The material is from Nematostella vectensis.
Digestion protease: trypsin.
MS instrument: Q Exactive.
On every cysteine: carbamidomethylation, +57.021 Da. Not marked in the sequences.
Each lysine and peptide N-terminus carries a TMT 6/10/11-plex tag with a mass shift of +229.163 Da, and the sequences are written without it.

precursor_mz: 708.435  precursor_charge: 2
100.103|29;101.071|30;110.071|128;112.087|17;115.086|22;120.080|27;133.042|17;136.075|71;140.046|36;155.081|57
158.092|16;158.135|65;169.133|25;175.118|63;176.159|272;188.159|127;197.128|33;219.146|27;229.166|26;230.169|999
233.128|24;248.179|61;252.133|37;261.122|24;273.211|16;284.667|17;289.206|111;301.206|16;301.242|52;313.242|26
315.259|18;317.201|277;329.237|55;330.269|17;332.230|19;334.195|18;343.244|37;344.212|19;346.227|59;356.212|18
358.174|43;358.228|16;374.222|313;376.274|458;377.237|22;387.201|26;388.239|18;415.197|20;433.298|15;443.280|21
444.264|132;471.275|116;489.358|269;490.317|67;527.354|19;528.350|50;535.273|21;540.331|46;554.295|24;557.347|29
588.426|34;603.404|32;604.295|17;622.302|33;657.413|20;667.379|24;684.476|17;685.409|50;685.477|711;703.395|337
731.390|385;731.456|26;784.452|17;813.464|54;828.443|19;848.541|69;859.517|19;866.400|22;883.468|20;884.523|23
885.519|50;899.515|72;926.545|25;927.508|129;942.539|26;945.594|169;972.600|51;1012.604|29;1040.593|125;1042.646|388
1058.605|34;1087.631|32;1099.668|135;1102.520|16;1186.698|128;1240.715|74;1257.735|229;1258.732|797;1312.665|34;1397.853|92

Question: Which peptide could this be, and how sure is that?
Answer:
1) SGPPYPVLK (secure, 99%)

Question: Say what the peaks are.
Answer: 376.27 y1; 489.36 y2; 588.43 y3; 685.48 y4; 343.24 y4(2+); 848.54 y5; 945.59 y6; 1042.65 y7; 1099.67 y8; 317.20 b1; 374.22 b2; 471.28 b3; 731.39 b5; 828.44 b6; 927.51 b7; 1040.59 b8; 356.21 b2-18; 289.21 a1; 346.23 a2; 443.28 a3; 703.40 a5; 899.52 a7; 1012.60 a8; 155.08 int(GP); 169.13 int(PV-28); 197.13 int(PV); 233.13 int(PY-28); 252.13 int(GPP); 261.12 int(PY); 358.17 int(PPY); 415.20 int(GPPY); 554.30 int(PPYPV); 667.38 int(PPYPVL); 136.08 immonium Y; 230.17 intact tag